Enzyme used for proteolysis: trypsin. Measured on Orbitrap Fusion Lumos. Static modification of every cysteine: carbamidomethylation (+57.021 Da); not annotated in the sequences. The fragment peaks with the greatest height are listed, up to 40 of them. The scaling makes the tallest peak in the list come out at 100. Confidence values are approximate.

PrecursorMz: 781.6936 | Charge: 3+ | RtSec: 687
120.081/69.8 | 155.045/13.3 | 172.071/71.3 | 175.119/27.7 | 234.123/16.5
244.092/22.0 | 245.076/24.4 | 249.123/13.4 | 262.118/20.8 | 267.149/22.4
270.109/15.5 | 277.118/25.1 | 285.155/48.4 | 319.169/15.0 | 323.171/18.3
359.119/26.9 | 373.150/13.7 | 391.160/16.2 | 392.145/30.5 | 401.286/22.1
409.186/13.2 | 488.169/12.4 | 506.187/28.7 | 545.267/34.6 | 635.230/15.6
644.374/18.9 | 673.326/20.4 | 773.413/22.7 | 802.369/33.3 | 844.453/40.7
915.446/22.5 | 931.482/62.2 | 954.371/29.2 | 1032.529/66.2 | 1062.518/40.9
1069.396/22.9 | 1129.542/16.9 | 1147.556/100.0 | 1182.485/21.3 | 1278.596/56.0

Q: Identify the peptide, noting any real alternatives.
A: DPGMSQSHNDLVFLEQPEGSR
Estimated probability: 99%

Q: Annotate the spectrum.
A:
120.081	imm. F
175.119	y1
270.109	b3
319.169	y3
373.150	int PGMS
545.267	y5
673.326	y6
802.369	y7
915.446	y8
954.371	b9
1062.518	y9
1069.396	b10
1182.485	b11

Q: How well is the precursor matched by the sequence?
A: A theoretical m/z of 781.6939 puts the error at -0.3 ppm.

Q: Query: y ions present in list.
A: y1, y3, y5, y6, y7, y8 and y9.